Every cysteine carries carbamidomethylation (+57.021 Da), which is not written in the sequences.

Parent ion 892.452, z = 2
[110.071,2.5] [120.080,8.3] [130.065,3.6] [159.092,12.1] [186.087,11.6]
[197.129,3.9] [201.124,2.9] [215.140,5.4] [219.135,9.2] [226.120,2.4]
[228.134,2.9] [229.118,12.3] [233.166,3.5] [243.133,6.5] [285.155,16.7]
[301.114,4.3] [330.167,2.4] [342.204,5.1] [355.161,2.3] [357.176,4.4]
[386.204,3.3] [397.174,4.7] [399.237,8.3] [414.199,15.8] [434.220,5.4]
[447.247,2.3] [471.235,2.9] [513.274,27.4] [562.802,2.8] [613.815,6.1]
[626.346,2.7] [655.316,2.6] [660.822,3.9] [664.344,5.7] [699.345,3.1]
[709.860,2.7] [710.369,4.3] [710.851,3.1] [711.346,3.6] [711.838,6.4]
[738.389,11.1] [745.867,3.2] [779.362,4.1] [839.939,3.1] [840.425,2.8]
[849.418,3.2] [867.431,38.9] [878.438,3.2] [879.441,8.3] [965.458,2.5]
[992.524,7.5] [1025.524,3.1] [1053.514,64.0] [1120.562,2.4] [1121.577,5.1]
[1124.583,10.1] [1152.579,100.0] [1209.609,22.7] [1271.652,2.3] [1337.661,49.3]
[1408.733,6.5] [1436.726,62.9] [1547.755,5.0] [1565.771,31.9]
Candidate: RLENPQEWVGQVEIS 0.99
Bond coverage: 11 of 14 | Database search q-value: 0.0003 | Protein match: OTU domain-containing protein 4 (OTUD4, Q01804) | Residues: 93-107 | Cleavage: one end was not made by the enzyme | Order not fixed by the main ion series: R1-E3, P5-Q6
Matched peaks: 159.092 imm(W), 186.087 GQ internal, 201.124 y2-H2O+, 215.140 LE-CO internal, 219.135 y2+, 226.120 PQ internal, 228.134 QV internal, 229.118 VE internal, 243.133 LE internal, 285.155 VGQ internal, 330.167 y3-H2O+, 342.204 VEI internal, 355.161 PQE internal, 357.176 LEN internal, 399.237 b3+, 414.199 GQVE internal, 434.220 b7++, 447.247 y4+, 471.235 WVGQ internal, 513.274 b4+, 660.822 b11-NH3++, 709.860 b12-H2O++, 738.389 b6+, 839.939 b14++, 849.418 b7-H2O+, 867.431 b7+, 1025.524 a8+, 1053.514 b8+, 1124.583 a9+, 1152.579 b9+, 1209.609 b10+, 1337.661 b11+, 1408.733 a12+, 1436.726 b12+, 1547.755 b13-H2O+, 1565.771 b13+

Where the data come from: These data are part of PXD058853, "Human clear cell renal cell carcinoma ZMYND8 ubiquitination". The sample comes from Homo sapiens. Enzymatic digestion was performed using trypsin. The data come from LTQ Orbitrap Elite. Fragment peaks have been charge-reduced to 1+ wherever their charge could be determined.